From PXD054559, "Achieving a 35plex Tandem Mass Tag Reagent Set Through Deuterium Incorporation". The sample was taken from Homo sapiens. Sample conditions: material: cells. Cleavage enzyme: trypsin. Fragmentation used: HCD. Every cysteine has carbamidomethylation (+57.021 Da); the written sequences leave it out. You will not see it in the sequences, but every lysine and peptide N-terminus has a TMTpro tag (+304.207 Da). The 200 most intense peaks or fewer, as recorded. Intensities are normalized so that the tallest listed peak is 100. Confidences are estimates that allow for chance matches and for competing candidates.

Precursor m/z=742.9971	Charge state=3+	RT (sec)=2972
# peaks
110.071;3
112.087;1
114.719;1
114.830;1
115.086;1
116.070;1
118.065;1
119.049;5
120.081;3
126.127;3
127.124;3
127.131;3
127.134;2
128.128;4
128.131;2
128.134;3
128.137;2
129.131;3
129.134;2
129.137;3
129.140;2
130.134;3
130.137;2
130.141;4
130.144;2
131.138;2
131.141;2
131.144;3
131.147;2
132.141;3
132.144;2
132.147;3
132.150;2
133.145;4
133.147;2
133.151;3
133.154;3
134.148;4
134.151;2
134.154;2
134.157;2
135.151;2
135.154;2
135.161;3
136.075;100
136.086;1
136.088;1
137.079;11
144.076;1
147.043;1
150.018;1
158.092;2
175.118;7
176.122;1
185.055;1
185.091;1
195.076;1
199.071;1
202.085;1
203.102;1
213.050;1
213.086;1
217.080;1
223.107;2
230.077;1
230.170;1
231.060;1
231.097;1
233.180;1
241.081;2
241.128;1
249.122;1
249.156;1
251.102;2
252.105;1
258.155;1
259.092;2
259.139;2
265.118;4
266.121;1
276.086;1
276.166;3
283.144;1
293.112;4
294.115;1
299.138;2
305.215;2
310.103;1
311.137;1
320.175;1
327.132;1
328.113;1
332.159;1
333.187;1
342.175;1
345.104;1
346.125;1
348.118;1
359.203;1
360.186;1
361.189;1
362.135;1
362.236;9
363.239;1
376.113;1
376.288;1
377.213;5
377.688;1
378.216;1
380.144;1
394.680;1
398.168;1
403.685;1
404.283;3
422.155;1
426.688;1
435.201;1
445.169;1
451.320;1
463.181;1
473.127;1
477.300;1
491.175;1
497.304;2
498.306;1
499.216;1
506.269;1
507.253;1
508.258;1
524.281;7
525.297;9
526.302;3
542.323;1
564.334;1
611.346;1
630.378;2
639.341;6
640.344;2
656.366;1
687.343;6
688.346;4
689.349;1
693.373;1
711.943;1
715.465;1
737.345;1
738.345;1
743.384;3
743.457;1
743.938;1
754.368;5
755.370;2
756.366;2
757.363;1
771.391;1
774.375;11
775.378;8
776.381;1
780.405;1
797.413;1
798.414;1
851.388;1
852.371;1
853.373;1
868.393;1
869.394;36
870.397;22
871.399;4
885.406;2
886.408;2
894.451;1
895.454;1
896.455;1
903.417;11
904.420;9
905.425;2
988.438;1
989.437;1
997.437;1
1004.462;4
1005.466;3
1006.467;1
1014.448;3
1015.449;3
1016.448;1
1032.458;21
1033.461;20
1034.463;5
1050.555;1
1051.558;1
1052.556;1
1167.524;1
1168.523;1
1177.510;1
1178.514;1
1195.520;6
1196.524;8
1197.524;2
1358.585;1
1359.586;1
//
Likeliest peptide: GYNDDYYEESYFTTR
P(correct): 0.99
Theoretical neutral mass: 2225.9714 Da
Precursor mass error: -0.9 ppm
Matched intensity: 90%
Backbone bonds with an ion: 14 of 14
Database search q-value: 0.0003
Source protein: Emerin (EMD, P50402)
Interpreted peaks:
112.087,imm R-NH3
120.081,imm F
126.127,tag reporter
127.124,tag reporter
127.131,tag reporter
127.134,tag reporter
128.128,tag reporter
128.131,tag reporter
128.134,tag reporter
128.137,tag reporter
129.131,tag reporter
129.134,tag reporter
129.137,tag reporter
129.140,tag reporter
130.134,tag reporter
130.137,tag reporter
130.141,tag reporter
130.144,tag reporter
131.138,tag reporter
131.141,tag reporter
131.144,tag reporter
131.147,tag reporter
132.141,tag reporter
132.144,tag reporter
132.147,tag reporter
132.150,tag reporter
133.145,tag reporter
133.147,tag reporter
133.151,tag reporter
133.154,tag reporter
134.148,tag reporter
134.151,tag reporter
134.154,tag reporter
134.157,tag reporter
135.151,tag reporter
135.154,tag reporter
135.161,tag reporter
136.075,imm Y
137.079,imm Y 13C
158.092,y1-NH3
175.118,y1
176.122,y1 13C
185.091,int. TT-H2O
199.071,int. ES-H2O
203.102,int. TT
217.080,int. ES
223.107,int. SY-CO
230.077,int. ND
231.060,int. DD
231.097,int. EE-CO
241.081,int. EE-H2O
249.122,int. FT
251.102,int. SY
252.105,int. SY 13C
258.155,y2-H2O
259.092,int. EE
259.139,y2-NH3
265.118,int. YE-CO
266.121,int. YE-CO 13C
276.166,y2
283.144,int. YF-CO
293.112,int. YE
294.115,int. YE 13C
299.138,int. YY-CO
305.215,whole tag
311.137,int. YF
327.132,int. YY
328.113,int. EES-H2O
345.104,int. NDD
346.125,int. EES
359.203,y3-H2O
360.186,y3-NH3
361.189,y3-NH3 13C
362.135,int. ESY-H2O
362.236,b1
363.239,b1 13C
377.213,y3
378.216,y3 13C
380.144,int. ESY
398.168,int. SYF
422.155,int. YEE
497.304,a2
498.306,a2 13C
499.216,int. SYFT
506.269,y4-H2O
507.253,y4-NH3
508.258,y4-NH3 13C
524.281,y4
525.297,b2
526.302,b2 13C
611.346,a3
639.341,b3
640.344,b3 13C
687.343,y5
688.346,y5 13C
689.349,y5 13C2
737.345,b4-NH3
738.345,b4-NH3 13C
754.368,b4
755.370,b4 13C
756.366,b4 13C2
757.363,b4 13C3
774.375,y6
775.378,y6 13C
776.381,y6 13C2
851.388,b5-H2O
852.371,b5-NH3
853.373,b5-NH3 13C
869.394,b5
870.397,b5 13C
871.399,b5 13C2
885.406,y7-H2O
886.408,y7-H2O 13C
903.417,y7
904.420,y7 13C
905.425,y7 13C2
1004.462,a6
1005.466,a6 13C
1006.467,a6 13C2
1014.448,b6-H2O
1015.449,b6-H2O 13C
1016.448,b6-H2O 13C2
1032.458,b6
1033.461,b6 13C
1034.463,b6 13C2
1167.524,a7
1168.523,a7 13C
1177.510,b7-H2O
1195.520,b7
1196.524,b7 13C
1197.524,b7 13C2
1358.585,y10